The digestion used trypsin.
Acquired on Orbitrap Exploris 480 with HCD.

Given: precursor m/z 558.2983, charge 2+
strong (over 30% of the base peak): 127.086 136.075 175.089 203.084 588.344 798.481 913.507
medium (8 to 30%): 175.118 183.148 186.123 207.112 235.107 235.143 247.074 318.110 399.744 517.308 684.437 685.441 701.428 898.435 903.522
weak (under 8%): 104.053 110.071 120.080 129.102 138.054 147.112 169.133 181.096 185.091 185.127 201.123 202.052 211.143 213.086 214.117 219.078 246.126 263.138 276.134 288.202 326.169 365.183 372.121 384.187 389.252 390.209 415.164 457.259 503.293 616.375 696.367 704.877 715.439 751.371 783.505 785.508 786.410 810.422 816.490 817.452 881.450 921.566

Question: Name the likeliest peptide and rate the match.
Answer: AMDPIAQTIR (confident)

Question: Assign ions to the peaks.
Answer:
798.481 y7
175.089 a2
588.344 y5
913.507 y8
203.084 b2
399.744 y7^2
701.428 y6
318.110 b3
183.148 PI-CO internal
517.308 y4
247.074 MD internal
175.118 y1
211.143 PI internal
213.086 DP internal
185.091 DP-CO internal
389.252 y3
219.078 MD-CO internal
326.169 DPI internal
104.053 imm(M)
457.259 y8^2
288.202 y2
185.127 IA internal
415.164 b4
Probable co-eluting peptide: NVSTVILGASR, 2+, precursor 558.82. Ions: b2 214.117, y4 390.209, y5 503.293, y6 616.375, y7 715.439, y8 816.490, y9 903.522